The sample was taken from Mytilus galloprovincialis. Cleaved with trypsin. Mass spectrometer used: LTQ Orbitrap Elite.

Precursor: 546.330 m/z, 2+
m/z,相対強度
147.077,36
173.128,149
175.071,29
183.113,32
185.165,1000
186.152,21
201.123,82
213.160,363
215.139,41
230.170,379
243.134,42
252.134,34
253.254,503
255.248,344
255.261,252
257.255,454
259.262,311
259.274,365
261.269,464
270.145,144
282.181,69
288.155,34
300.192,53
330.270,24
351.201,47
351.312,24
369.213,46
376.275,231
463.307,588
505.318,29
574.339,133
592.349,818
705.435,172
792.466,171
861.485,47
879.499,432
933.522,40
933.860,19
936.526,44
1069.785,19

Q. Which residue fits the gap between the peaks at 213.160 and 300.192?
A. Here the gap is 87.032, a match for serine (S) with its residue mass of 87.032.

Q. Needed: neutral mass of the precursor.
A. Neutral mass = 2 × (m/z − 1.00728) = 1090.645 Da.

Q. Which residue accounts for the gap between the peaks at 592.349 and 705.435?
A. The match is leucine or isoleucine (L/I): gap 113.086, residue mass 113.084.

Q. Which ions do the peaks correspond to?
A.
- y1 +K[+229.1629], 376.275
- y2 +S, 463.307
- y3 +E, 592.349
- y4 +I, 705.435
- y5 +S, 792.466
- y6 +S, 879.499
- b2 +VI, 213.160
- b3 +S, 300.192
- y3-H2O, 574.339
- y6-H2O, 861.485
- b3-H2O, 282.181
- b4-H2O, 369.213
- a2, 185.165
- int SS-CO, 147.077
- int IS-CO, 173.128
- int SS, 175.071
- int IS-H2O, 183.113
- int IS, 201.123
- int IE-CO, 215.139
- int IE, 243.134
- int ISS-H2O, 270.145
- int ISS, 288.155
- whole tag, 230.170

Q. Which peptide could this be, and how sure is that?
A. VISSIESK[+229.1629] (prob. 0.99)

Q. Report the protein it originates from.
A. 14-3-3 protein epsilon (MGAL_10B065428, A0A8B6HI14), residues 68 to 75.